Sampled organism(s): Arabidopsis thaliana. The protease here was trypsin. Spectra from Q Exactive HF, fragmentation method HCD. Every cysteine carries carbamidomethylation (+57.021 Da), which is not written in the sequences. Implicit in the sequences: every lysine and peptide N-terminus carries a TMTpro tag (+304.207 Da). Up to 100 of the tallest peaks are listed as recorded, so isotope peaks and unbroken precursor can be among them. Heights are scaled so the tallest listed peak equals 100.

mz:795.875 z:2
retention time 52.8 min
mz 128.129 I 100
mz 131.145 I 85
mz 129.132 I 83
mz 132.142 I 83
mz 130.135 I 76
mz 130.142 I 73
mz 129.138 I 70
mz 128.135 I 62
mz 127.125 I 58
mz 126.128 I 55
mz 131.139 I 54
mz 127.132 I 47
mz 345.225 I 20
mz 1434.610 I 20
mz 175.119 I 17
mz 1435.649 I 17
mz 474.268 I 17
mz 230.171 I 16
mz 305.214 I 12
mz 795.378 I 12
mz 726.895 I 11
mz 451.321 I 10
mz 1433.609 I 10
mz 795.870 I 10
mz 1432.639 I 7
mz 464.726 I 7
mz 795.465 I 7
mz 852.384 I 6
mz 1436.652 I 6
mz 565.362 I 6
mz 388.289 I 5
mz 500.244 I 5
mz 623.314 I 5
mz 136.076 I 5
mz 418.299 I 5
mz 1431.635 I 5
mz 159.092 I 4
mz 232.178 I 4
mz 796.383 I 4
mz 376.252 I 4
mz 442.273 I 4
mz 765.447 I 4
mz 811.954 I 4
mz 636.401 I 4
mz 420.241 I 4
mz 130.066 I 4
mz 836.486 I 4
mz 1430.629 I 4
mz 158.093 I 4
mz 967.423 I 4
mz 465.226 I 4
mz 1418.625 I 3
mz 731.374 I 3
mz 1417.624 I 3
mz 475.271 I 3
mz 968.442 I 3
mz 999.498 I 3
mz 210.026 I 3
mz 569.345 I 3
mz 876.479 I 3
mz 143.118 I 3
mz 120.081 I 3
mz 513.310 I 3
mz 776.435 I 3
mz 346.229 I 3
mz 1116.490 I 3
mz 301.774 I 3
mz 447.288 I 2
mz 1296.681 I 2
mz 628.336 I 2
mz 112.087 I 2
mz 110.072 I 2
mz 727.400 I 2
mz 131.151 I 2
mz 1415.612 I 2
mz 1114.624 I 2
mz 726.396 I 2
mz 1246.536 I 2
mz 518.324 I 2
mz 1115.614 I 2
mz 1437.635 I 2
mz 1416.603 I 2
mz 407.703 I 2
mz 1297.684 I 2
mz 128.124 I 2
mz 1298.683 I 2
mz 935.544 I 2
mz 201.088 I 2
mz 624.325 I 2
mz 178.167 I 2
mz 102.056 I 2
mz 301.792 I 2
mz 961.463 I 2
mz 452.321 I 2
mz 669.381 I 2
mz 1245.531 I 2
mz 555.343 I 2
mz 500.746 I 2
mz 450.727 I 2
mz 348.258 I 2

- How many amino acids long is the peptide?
  Length: 12 residues.

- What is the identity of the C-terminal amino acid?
  Arginine [R].

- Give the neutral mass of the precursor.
  1589.735 Da, found by subtracting 1.00728 from the m/z and multiplying the difference by 2.

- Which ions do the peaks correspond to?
  112.087 -> immonium R-NH3; 120.081 -> immonium F; 126.128 -> tag reporter; 127.125 -> tag reporter; 127.132 -> tag reporter; 128.124 -> tag reporter; 128.129 -> tag reporter; 128.135 -> tag reporter; 129.132 -> tag reporter; 129.138 -> tag reporter; 130.135 -> tag reporter; 130.142 -> tag reporter; 131.139 -> tag reporter; 131.145 -> tag reporter; 131.151 -> tag reporter; 132.142 -> tag reporter; 136.076 -> immonium Y; 158.093 -> y1-NH3+; 175.119 -> y1+; 305.214 -> whole tag; 345.225 -> y3+; 346.229 -> y3+ isotope; 623.314 -> y5+; 624.325 -> b3+; 795.870 -> parent++; 852.384 -> y8+; 967.423 -> y9+; 968.442 -> b7+; 1246.536 -> b9+

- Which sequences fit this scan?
  - GFDDGGDYDGIR, 0.99
Likely also present: AAKEEAEDVAEANK [z=3] - 447.288 -> b2+; 451.321 -> y1+; 565.362 -> y2+; 636.401 -> y3+; 765.447 -> y4+; 836.486 -> y5+; 935.544 -> y6+